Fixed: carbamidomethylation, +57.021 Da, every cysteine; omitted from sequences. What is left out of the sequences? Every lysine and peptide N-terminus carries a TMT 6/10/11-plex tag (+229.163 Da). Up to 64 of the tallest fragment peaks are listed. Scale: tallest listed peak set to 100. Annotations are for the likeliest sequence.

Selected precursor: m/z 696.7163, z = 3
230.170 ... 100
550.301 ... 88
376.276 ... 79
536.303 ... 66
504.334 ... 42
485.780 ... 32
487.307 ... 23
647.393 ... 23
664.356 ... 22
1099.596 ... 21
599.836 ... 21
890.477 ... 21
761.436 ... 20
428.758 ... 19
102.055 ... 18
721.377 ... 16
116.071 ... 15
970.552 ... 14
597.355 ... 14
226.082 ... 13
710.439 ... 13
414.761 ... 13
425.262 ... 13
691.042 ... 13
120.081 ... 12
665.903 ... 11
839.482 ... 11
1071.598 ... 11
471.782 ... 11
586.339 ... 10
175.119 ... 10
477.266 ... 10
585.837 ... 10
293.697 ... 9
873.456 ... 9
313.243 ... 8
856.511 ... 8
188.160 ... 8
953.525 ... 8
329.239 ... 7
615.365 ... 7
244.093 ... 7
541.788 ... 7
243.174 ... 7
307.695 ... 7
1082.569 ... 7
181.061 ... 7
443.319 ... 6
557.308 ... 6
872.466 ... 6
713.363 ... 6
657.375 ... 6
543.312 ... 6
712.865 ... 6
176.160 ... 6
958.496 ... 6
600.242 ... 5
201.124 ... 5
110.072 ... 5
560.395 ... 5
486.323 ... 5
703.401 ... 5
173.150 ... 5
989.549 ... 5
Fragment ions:
102.055	imm(E)
226.082	internal-EN-H2O
230.170	intact tag
243.174	b2²⁺
244.093	internal-EN
307.695	b3²⁺
329.239	b1
376.276	y1
428.758	b5²⁺
477.266	b6-NH3²⁺
485.780	b6²⁺
486.323	y2-H2O
487.307	y2-NH3
504.334	y2
541.788	b7-NH3²⁺
550.301	b7²⁺
597.355	b3-NH3
599.836	b8²⁺
647.393	y3
664.356	b9²⁺
691.042	p-NH3³⁺
710.439	b4-NH3
712.865	b10-NH3²⁺
713.363	b10-NH3²⁺ 13C
721.377	b10²⁺
761.436	y4
839.482	b5-NH3
856.511	b5
872.466	y5-H2O
873.456	y5-NH3
890.477	y5
953.525	b6-NH3
970.552	b6
989.549	y6
1071.598	a7
1082.569	b7-NH3
1099.596	b7
Proposed peptides:
  VRELENEVENE(+14.02)QK (90%)
PTMs: methylation on E11 | Formula: C83[13C]8H152N22[15N]2O31 | Calculated mass: 2087.1264 Da | Share of listed intensity explained: 73% | Cleavages seen: 11 of 12 | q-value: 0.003 | Protein match: Myosin-4 (Myh4, Q5SX39) | Location: 1823-1835

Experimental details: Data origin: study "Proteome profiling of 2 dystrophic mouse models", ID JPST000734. The sample is from Mus musculus. Protein cleavage by trypsin. Mass spectrometer: Q Exactive. Fragmentation method: HCD.